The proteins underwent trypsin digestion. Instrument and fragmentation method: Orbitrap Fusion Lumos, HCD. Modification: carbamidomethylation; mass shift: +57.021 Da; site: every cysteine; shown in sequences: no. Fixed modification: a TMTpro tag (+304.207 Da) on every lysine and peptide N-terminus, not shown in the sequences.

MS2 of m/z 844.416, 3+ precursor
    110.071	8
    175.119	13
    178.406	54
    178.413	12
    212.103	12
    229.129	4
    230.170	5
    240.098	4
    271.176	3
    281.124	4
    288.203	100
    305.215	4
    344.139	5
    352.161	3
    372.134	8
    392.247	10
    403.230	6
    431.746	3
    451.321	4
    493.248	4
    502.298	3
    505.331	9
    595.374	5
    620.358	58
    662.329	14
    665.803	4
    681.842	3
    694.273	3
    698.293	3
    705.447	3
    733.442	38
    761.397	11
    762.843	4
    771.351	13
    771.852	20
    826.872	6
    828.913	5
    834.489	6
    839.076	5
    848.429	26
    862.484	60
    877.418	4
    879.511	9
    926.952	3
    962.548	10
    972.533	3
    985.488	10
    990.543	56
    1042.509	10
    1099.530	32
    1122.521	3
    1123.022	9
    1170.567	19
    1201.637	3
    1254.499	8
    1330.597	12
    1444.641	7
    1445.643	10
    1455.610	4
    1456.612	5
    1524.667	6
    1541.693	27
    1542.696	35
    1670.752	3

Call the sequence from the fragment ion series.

The precursor m/z of 844.416 at charge 3+ translates to a neutral mass of 2530.226 Da.

The y ions, taken from the C-terminus, build up from water plus a proton (19.018):
y1 175.119: +156.101 = R
y2 288.203: +113.084 = L/I
y3 403.230: +115.027 = D
y4 502.298: +99.068 = V
y5 662.329: +160.031 = C(+57.02)
y6 761.397: +99.068 = V
y7 848.429: +87.032 = S
y8 985.488: +137.059 = H
y9 1042.509: +57.021 = G
y10 1099.530: +57.021 = G
y11 1170.567: +71.037 = A
y12 1330.597: +160.030 = C(+57.02)
y13 1444.641: +114.044 = N
y14 1541.693: +97.052 = P
From the last y ion to the intact peptide (MH+): 989.54 = unidentified residues

b ladder, read from the N-terminal end, beginning with a proton (1.007):
b1 392.247: +391.240 = S with the terminal +304.21
b2 505.331: +113.084 = L/I
b3 620.358: +115.027 = D
b4 733.442: +113.084 = L/I
b5 862.484: +129.042 = E
b6 990.543: +128.059 = Q
b8 1201.637: +211.094 = maybe N + P; order not shown

Record: peptide SIDLEQPNCAGGHSVCVDLR, matched; mass 2530.223 Da, calculated. The steps do not tell L from I, so the letters chosen there are not shown by the ladders.

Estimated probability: 0.99
Marked peaks: 110.071 [H immonium], 175.119 [y_1], 212.103 [internal PN], 271.176 [y_2-17], 288.203 [y_2], 305.215 [whole tag], 372.134 [internal PNC], 392.247 [b_1], 403.230 [y_3], 493.248 [y_8^2], 502.298 [y_4], 505.331 [b_2], 620.358 [b_3], 662.329 [y_5], 665.803 [y_12^2], 705.447 [a_4], 733.442 [b_4], 761.397 [y_6], 762.843 [y_14-17^2], 771.351 [y_14^2], 771.852 [y_14^2 13C], 826.872 [y_15-17^2], 834.489 [a_5], 848.429 [y_7], 862.484 [b_5], 877.418 [b_14-17^2], 926.952 [b_15-17^2], 962.548 [a_6], 972.533 [b_6-18], 985.488 [y_8], 990.543 [b_6], 1042.509 [y_9], 1099.530 [y_10], 1122.521 [b_18^2], 1170.567 [y_11], 1201.637 [b_8], 1330.597 [y_12], 1444.641 [y_13], 1445.643 [y_13 13C], 1524.667 [y_14-17], 1541.693 [y_14], 1542.696 [y_14 13C]